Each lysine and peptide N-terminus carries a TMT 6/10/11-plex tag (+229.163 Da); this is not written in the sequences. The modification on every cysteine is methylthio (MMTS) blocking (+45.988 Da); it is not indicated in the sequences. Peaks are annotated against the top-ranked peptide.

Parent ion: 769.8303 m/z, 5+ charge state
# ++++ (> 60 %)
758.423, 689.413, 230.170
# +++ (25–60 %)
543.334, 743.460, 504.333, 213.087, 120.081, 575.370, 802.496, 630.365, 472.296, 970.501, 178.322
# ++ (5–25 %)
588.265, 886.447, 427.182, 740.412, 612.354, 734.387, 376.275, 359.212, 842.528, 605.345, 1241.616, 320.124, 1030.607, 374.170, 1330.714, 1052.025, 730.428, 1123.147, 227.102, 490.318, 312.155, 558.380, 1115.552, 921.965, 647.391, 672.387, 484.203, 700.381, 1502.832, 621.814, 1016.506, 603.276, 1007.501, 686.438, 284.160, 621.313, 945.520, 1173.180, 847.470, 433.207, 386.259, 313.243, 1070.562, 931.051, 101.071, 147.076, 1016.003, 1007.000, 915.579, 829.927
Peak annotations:
147.076: y1
504.333: y2
575.370: y3
689.413: y4
802.496: y5
915.579: y6
1030.607: y7
1502.832: y11
1123.147: y17++
359.212: b1
472.296: b2
543.334: b3
630.365: b4
758.423: b5
970.501: b7
1241.616: b10
672.387: y4-NH3
612.354: b4-H2O
740.412: b5-H2O
730.428: a5
213.087: internal-PD
227.102: internal-PE
312.155: internal-PDV
320.124: internal-DGF
374.170: internal-PEF
427.182: internal-PDVD
433.207: internal-DGFL
484.203: internal-PDVDG
558.380: internal-SLK
588.265: internal-PEFVD
101.071: Imm-Q
120.081: Imm-F
230.170: cleaved tag
Best hit: ELASQPDVDGFLVGGASLKPEFVDIINAKQ
Estimated confidence: 99%
Mass error: -2.1 ppm
Intensity explained: 67%
Bonds covered: 16 of 29
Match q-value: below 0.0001
Protein match: Triosephosphate isomerase (Tpi1, P17751)
Location: 220-249
Order not shown by the fragments: P6-D7, V8-G10, F11-V13, G14-K19, P20-V23

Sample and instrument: The sample was taken from Mus musculus. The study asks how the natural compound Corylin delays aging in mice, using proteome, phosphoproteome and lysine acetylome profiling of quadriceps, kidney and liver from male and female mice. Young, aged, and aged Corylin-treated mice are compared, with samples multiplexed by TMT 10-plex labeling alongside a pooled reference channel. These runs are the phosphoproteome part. Experimental condition: strain: C57BL/6J; material: quadriceps muscle; extract: TiO2 phosphopeptide enrichment (acetyl-lysine flow-through); sex: female; mixed groups: young, aged, aged + Corylin, pooled reference. Enzyme used for proteolysis: trypsin. Spectra from Orbitrap Fusion Lumos.